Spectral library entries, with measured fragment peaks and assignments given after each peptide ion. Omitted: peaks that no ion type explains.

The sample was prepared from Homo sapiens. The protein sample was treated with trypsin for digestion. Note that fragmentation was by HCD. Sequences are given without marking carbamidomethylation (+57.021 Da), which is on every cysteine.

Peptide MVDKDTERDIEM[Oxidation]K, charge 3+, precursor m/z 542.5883
203.121(100.0%) <a2+>;698.325(77.3%) <y11++>;666.326(73.7%) <y11-CH4SO++>
129.102(42.8%) <y1-H2O+>;521.255(42.6%) <prec-CH4SO+++>;748.355(28.9%) <y12++ M+1>
294.149(27.0%) <y2+>;747.859(26.3%) <y12++>;716.360(23.7%) <y12-CH4SO++ M+1>
715.858(20.7%) <y12-CH4SO++>;640.814(20.5%) <y10++>;230.150(18.6%) <y2-CH4SO+>
608.812(17.9%) <y10-CH4SO++>;231.116(17.7%) <b2+>;576.768(14.3%) <y9++>
147.113(12.5%) <y1+>;519.252(12.0%) <y8++>;465.888(11.1%) <y11+++>
689.312(10.9%) <y11-H2O++>;589.268(4.1%) <b5+>;130.086(4.0%) <y1-NH3+>
Certainty: 99%

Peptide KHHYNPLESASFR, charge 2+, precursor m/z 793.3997
1183.572(100.0%) <y10+>;906.466(80.0%) <y8+>;1320.631(66.4%) <y11+>
1020.509(64.8%) <y9+>;660.819(32.8%) <y11++>;110.071(32.2%) <imm. H>
301.129(28.3%) <int(HY)>;385.209(27.1%) <b3-H2O+>;266.161(26.1%) <b2+>
275.125(24.8%) <int(HH)>;273.134(23.4%) <int(HY-CO)>;567.287(22.5%) <y5+>
729.348(19.4%) <y12++>;175.119(18.1%) <y1+>;403.219(16.6%) <b3+>
415.172(11.0%) <int(HYN)>;566.283(7.3%) <b4+>;696.328(7.3%) <y6+>
1003.485(7.1%) <y9-NH3+>;249.134(6.9%) <b2-NH3+>;247.130(6.9%) <int(HH-CO)>
680.326(6.5%) <b5+>;809.413(5.1%) <y7+>;248.150(5.0%) <b2-H2O+>
552.231(4.8%) <int(HHYN)>;548.273(4.8%) <b4-H2O+>;438.186(4.8%) <int(HHY)>
784.885(4.7%) <prec-NH3++>;784.392(4.4%) <prec-H2O++>;158.092(4.0%) <y1-NH3+>
480.257(3.9%) <y4+>;375.225(3.8%) <a3+>;1303.611(3.8%) <y11-NH3+>
651.811(3.5%) <y11-H2O++>;889.443(3.4%) <y8-NH3+>;340.187(3.1%) <int(PLE)>
720.838(3.0%) <y12-NH3++>;392.192(2.9%) <y3-NH3+>;888.454(2.8%) <y8-H2O+>
136.075(2.7%) <imm. Y>;538.288(2.7%) <a4+>;120.080(2.6%) <imm. F>
Certainty: 99%